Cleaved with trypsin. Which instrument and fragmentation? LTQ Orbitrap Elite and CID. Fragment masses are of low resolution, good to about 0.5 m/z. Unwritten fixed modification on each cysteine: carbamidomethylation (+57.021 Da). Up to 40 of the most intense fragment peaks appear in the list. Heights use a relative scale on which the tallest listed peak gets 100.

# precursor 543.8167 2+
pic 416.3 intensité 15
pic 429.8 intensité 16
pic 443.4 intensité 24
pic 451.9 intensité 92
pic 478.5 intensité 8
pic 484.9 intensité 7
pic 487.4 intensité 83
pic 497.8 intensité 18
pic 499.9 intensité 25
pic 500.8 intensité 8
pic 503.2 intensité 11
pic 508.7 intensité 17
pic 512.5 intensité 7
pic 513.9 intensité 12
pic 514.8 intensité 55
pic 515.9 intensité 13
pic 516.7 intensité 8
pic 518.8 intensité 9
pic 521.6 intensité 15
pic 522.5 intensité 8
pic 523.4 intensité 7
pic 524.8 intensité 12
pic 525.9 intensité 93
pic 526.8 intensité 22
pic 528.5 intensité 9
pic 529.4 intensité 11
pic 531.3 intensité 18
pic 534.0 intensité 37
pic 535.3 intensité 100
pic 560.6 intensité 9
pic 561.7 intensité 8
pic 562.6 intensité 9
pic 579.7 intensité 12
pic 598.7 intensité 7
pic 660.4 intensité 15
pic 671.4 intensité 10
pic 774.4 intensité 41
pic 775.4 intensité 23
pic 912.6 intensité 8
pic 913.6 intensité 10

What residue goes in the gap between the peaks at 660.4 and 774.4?
The interval measures 114.0 and matches asparagine (N), residue mass 114.0.

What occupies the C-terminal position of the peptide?
Arginine, symbol R.

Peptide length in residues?
It has 9 residues.

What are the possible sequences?
* IAKNEDLKR	99%

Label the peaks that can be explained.
416.3,y3
451.9,y7(2+)
478.5,y8-H2O(2+)
487.4,y8(2+)
531.3,y4
535.3,prec-H2O(2+)
660.4,y5
671.4,b6
774.4,y6
775.4,y6 iso1
912.6,b8